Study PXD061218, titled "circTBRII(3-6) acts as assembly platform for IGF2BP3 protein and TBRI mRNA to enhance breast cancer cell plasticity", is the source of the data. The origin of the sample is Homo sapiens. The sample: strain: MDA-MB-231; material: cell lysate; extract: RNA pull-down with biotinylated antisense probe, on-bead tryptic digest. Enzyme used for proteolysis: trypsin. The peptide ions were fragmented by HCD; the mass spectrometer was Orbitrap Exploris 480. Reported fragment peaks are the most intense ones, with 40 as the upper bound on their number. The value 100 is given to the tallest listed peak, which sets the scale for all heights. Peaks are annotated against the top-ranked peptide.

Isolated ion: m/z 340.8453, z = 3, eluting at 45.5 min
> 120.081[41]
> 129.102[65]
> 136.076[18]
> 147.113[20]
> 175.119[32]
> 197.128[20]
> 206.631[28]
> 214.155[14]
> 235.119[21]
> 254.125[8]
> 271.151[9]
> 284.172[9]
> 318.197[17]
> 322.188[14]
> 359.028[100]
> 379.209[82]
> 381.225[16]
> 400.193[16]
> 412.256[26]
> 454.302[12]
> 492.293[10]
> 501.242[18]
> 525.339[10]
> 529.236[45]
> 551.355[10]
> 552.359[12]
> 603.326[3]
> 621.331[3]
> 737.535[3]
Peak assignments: 175.119 [y1 +R] | 322.188 [y2 +F] | 379.209 [y3 +G] | 492.293 [y4 +L] | 621.331 [y5 +E] | 271.151 [b2 +NR] | 400.193 [b3 +E] | 529.236 [b4 +E] | 603.326 [y5-H2O] | 254.125 [b2-NH3] | 501.242 [a4] | 120.081 [immonium F]
Putative IDs:
* NREELGFR	0.99
Formula: C43H69N15O14 | Calculated mass: 1019.5148 Da | Mass error: -0.8 ppm | Bonds covered: 6 of 7 | Observed mass: 1019.514 Da